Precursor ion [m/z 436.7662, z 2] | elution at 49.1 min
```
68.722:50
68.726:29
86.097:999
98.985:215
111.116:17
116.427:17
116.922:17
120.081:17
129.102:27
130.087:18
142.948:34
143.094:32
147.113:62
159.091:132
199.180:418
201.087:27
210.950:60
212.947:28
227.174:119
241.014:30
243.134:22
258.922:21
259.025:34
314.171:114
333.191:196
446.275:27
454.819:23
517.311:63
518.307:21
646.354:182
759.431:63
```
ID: LLEALWK, confident
Explained intensity: 79%
Cleavages seen: 6 of 6
Ions assigned: 147.113 is y1, 333.191 is y2, 446.275 is y3, 517.311 is y4, 646.354 is y5, 759.431 is y6, 227.174 is b2, 129.102 is y1-H2O, 130.087 is y1-NH3, 199.180 is a2, 201.087 is internal EA, 243.134 is internal LE, 314.171 is internal LEA, 86.097 is imm. L/I, 159.091 is imm. W

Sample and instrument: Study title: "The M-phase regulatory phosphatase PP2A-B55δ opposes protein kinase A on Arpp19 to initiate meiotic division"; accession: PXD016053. The sample derives from Xenopus laevis. Protein cleavage by trypsin. Tandem mass spectra were obtained on Q Exactive Plus.